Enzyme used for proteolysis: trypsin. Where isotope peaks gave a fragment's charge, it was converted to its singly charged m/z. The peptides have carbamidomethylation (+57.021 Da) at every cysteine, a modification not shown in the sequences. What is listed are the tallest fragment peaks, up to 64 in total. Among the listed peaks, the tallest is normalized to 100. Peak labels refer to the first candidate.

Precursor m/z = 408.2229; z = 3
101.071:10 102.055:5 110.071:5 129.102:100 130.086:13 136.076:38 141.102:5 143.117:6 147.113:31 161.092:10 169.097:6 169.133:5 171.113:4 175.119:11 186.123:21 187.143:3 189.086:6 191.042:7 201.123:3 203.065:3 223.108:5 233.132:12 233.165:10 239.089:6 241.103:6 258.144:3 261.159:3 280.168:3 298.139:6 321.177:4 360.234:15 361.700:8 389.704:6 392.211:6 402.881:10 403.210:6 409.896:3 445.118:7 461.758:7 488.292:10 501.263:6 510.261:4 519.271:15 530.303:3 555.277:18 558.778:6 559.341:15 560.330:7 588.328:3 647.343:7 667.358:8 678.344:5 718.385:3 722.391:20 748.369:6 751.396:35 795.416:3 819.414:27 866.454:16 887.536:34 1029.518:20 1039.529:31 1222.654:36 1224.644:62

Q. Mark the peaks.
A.
imm Q 101.071
imm Y 136.076
b2-NH3 169.097
y1 175.119
b2 186.123
y5++ 280.168
y3 360.234
y6++ 361.700
y8++ 461.758
y4 488.292
b5 501.263
y9-H2O++ 510.261
y9++ 519.271
y6 722.391
precursor 1222.654

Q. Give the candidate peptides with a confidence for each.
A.
- GKDSLYAQGKR - confident

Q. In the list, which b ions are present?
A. b2 and b5.

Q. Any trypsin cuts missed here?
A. The enzyme failed to cut after K2 and K10, giving a count of 2.

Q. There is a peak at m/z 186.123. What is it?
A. m/z 186.123 is due to b2, that is, the first 2 residues (GK), charge 1+.

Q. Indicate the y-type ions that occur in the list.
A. y1, y3, y4, y5, y6, y8 and y9.